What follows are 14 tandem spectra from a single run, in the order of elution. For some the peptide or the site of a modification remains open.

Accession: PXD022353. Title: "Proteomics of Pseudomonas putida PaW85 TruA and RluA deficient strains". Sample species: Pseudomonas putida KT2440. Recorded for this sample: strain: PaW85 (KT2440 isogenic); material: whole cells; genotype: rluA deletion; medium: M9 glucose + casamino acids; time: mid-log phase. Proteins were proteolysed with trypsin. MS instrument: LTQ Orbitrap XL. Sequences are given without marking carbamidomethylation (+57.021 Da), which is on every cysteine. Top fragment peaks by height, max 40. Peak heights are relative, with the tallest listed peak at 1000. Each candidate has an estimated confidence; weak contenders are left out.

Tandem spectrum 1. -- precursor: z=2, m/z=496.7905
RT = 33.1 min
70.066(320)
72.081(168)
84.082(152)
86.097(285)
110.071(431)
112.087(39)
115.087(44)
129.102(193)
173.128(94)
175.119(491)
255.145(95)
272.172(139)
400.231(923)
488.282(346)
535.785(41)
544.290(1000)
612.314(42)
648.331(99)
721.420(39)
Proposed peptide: no peptide assigned
Precursor neutral mass: 991.566 Da

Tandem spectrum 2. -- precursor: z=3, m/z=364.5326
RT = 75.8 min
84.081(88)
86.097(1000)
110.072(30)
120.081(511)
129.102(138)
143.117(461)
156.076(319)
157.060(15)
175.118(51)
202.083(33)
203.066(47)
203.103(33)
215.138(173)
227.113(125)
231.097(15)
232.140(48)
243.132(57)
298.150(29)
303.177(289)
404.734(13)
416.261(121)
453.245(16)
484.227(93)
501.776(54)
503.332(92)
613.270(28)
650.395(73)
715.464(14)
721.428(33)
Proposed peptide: SDKPFTLAGR
Reliability: 0.85
Modifications: none; Chemical formula: C48H78N14O15; Calculated mass: 1090.5771 Da; Error: -1.0 ppm; Intensity explained: 58%; Cleavages seen: 5 of 9; Taxon: Pseudomonas putida; Precursor neutral mass: 1090.576 Da; Residues whose order the peaks leave open: S1-D2, K3-T6
Fragment assignments:
84.081	immonium K-NH3
86.097	immonium L/I
120.081	immonium F
175.118	y1
203.066	b2
215.138	int TL
232.140	y2
303.177	y3
416.261	y4

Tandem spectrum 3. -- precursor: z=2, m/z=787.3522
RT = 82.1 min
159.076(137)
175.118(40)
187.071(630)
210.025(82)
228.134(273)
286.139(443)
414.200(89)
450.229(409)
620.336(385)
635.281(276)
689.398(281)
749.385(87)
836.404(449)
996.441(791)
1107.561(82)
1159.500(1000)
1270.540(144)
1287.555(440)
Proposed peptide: DAVQYCSEGISTSR selected as M+1
Reliability: 0.90
Modifications: only the fixed ones; Chemical formula: C63H101N19O26S; Calculated mass: 1571.6886 Da; Intensity explained: 93%; Cleavages seen: 9 of 13; Precursor neutral mass: 1572.690 Da (M+1 peak); Residues whose order the peaks leave open: D1-A2, G9-I10, S11-S13
Fragment assignments:
159.076	a2
175.118	y1
187.071	b2
228.134	int VQ
286.139	b3
414.200	b4
450.229	y4
620.336	y6
635.281	y11-H2O++
749.385	y7
836.404	y8
996.441	y9
1159.500	y10
1270.540	y11-NH3
1287.555	y11

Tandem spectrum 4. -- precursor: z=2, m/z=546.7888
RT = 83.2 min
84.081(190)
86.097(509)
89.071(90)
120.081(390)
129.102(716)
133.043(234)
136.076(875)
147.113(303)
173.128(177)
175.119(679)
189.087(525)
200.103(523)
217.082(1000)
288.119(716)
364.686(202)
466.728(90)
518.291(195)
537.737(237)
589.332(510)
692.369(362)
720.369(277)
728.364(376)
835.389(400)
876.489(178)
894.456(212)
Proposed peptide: SEALFAQAQK
Reliability: 0.70
Precursor neutral mass: 1091.563 Da
Fragment assignments:
84.081	immonium K-NH3
86.097	immonium L/I
120.081	immonium F
129.102	y1-H2O
147.113	y1
189.087	a2
217.082	b2
288.119	b3
692.369	y6
876.489	y8

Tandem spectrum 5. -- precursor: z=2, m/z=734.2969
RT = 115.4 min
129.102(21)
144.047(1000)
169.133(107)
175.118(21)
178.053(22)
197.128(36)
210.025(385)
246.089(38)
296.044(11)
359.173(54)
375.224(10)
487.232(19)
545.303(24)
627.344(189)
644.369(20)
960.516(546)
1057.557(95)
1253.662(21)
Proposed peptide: VCVGAECSDEDAR
Reliability: 0.35
Precursor neutral mass: 1466.579 Da
Fragment assignments:
175.118	y1
359.173	b3
487.232	b5

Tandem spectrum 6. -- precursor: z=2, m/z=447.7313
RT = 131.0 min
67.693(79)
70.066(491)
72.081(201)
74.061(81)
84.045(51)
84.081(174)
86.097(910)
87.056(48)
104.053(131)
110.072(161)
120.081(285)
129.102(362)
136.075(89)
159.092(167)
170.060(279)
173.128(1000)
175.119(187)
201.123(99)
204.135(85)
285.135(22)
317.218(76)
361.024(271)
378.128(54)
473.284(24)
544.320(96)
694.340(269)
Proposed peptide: SLDFDLGK
Reliability: 0.50
Precursor neutral mass: 893.448 Da
Fragment assignments:
84.081	immonium K-NH3
86.097	immonium L/I
120.081	immonium F
129.102	y1-H2O
173.128	a2
201.123	b2
204.135	y2
317.218	y3
378.128	int DFD
694.340	y6

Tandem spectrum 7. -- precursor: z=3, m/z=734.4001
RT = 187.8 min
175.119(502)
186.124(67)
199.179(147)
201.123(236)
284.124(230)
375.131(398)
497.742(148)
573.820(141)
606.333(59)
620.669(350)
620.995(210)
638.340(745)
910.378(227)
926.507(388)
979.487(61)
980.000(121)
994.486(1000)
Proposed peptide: unidentified
Precursor neutral mass: 2200.178 Da

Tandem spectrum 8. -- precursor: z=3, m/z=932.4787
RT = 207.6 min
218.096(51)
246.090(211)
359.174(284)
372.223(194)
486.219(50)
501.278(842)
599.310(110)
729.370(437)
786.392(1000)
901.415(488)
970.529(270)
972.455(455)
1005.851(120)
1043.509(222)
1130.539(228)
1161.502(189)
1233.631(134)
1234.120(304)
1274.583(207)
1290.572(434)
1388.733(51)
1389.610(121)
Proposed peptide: not identified
Precursor neutral mass: 2794.414 Da

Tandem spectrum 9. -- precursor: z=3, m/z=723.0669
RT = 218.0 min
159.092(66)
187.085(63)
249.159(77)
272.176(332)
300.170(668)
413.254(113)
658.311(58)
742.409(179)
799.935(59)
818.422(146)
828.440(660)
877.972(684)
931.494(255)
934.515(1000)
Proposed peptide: LWLVGDLVNRGPESLETLR
Reliability: 0.90
Modifications: none; Chemical formula: C97H159N27O29; Calculated mass: 2166.1797 Da; Error: -0.4 ppm; Intensity explained: 92%; Cleavages seen: 5 of 18; Taxon: Pseudomonas putida; Precursor neutral mass: 2166.179 Da; Residues whose order the peaks leave open: L1-W2, L7-R19
Fragment assignments:
159.092	immonium W
272.176	a2
300.170	b2
413.254	b3
742.409	y13++
799.935	y14++
828.440	y15++
877.972	y16++
931.494	b17-H2O++
934.515	y17++

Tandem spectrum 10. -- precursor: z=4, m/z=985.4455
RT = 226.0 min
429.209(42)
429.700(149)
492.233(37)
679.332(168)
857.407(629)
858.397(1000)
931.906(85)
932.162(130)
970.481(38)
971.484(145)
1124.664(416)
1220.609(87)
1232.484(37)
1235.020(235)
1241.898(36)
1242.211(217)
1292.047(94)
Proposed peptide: KSPYSMDANLLHISYEGGVLEDTWTEHEEDMWR
Reliability: 0.60
Precursor neutral mass: 3937.753 Da
Fragment assignments:
492.233	y3
679.332	b12++
1220.609	b11
1232.484	y9
1235.020	y20++
1241.898	y31+++

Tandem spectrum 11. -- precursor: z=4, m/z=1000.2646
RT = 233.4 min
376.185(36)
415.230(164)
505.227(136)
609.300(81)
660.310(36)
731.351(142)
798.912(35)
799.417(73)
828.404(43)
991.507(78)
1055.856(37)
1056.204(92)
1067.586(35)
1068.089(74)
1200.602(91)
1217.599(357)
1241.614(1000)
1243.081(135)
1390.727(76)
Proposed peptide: LM[Oxidation]LSLLDRPYEWHPVDILKGGTETPEFLAMNPNGK
Reliability: 0.60
Precursor neutral mass: 3997.029 Da
Fragment assignments:
415.230	y4
609.300	y11++
660.310	y6
731.351	y7
991.507	y9
1217.599	y11

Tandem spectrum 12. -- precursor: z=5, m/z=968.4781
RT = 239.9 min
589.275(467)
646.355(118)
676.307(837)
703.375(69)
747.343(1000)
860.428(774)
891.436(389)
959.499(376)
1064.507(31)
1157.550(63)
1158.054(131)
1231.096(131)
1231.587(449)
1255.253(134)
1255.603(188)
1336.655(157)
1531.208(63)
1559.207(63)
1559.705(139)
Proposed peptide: not identified
Precursor neutral mass: 4837.354 Da

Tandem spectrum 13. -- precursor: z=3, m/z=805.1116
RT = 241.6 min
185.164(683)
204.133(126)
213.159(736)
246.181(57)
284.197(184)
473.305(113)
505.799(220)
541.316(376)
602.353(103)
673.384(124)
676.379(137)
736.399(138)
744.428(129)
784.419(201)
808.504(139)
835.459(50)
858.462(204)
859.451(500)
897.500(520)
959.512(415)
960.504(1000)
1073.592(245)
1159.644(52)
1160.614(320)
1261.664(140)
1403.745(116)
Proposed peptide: no confident match
Precursor neutral mass: 2412.313 Da

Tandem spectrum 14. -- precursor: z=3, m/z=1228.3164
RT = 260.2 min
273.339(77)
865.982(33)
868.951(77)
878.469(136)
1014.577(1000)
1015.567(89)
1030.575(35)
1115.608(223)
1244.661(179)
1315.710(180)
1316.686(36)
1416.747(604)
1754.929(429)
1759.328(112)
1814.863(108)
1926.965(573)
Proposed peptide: no peptide assigned
Precursor neutral mass: 3681.927 Da